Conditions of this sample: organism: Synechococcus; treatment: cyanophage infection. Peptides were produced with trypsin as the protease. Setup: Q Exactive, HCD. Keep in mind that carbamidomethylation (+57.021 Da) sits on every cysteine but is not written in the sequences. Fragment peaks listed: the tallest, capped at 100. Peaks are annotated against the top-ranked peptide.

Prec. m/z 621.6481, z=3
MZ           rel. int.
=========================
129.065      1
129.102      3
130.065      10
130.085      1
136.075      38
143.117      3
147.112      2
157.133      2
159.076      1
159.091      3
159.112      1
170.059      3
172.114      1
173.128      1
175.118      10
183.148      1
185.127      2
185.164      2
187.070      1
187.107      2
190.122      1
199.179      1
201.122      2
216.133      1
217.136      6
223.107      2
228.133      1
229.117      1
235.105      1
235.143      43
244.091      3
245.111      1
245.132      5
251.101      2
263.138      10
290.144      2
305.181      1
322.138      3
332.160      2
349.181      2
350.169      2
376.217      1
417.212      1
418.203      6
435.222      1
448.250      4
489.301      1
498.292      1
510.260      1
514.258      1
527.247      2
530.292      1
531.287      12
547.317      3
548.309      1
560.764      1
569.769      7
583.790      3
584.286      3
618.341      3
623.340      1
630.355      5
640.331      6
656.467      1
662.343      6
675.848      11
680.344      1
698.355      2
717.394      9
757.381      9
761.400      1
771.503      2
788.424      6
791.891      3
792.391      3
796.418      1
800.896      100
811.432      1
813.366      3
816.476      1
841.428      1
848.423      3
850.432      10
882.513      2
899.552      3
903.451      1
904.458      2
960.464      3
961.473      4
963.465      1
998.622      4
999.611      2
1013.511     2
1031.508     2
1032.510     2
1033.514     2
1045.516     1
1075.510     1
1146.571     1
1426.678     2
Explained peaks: none
Call: not identified